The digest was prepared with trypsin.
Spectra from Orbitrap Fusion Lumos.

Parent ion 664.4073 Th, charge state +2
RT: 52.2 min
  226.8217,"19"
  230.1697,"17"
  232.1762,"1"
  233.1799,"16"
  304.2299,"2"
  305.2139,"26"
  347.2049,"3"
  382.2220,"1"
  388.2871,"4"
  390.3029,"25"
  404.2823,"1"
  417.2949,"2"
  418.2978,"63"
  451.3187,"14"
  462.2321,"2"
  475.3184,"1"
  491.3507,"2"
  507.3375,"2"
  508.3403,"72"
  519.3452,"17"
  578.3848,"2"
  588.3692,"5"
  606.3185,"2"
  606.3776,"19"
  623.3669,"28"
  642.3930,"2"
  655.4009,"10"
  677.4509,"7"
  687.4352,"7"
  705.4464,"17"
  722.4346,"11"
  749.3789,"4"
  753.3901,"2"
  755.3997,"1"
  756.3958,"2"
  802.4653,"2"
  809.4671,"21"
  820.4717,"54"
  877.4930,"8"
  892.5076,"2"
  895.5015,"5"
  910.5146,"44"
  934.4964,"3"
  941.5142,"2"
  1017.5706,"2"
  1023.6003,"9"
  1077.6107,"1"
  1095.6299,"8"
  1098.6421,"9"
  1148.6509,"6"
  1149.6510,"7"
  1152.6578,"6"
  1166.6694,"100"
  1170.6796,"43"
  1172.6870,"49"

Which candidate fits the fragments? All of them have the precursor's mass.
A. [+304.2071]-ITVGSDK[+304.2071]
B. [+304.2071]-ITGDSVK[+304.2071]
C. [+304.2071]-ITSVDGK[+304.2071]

Answer C: [+304.2071]-ITSVDGK[+304.2071]. Matched fragment ions of the b and y series: 6 for A, 6 for B and 12 for C.

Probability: 99%
Fragment assignments: 508.3403 [y2]; 418.2978 [b1]; 820.4717 [b5]; 910.5146 [y6]; 623.3669 [y3]; 305.2139 [whole tag]; 390.3029 [a1]; 809.4671 [y5]; 606.3776 [b3]; 705.4464 [b4]; 519.3452 [b2]; 451.3187 [y1]; 722.4346 [y4]; 655.4009 [prec-H2O(2+)]; 877.4930 [b6]; 687.4352 [b4-H2O]; 677.4509 [a4]; 588.3692 [b3-H2O]; 578.3848 [a3]; 892.5076 [y6-H2O]; 491.3507 [a2]; 802.4653 [b5-H2O]